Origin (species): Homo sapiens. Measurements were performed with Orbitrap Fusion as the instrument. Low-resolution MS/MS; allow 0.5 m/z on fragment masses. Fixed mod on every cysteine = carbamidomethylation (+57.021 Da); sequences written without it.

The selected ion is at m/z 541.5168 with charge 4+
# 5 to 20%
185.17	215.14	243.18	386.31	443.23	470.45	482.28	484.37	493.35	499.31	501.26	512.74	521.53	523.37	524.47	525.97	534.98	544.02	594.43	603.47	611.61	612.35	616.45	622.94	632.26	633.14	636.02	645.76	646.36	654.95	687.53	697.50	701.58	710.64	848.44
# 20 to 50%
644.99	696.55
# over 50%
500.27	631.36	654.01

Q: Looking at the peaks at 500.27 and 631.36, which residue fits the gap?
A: That is a gap of 131.09, so it matches methionine (M) (residue mass 131.04).

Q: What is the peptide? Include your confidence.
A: ELMTHHVHTYGLIMGGSNR[Label:13C(6)15N(4)] - very high, 99%

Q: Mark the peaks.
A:
* 185.17 = y1
* 386.31 = y3
* 443.23 = y4
* 500.27 = y5
* 631.36 = y6
* 243.18 = b2
* 612.35 = b5
* 848.44 = b7
* 493.35 = b8²⁺
* 544.02 = b9²⁺
* 654.01 = b11²⁺
* 710.64 = b12²⁺
* 482.28 = y5-H2O
* 534.98 = b9-H2O²⁺
* 644.99 = b11-H2O²⁺
* 215.14 = a2
* 501.26 = y5 13C
* 632.26 = y6 13C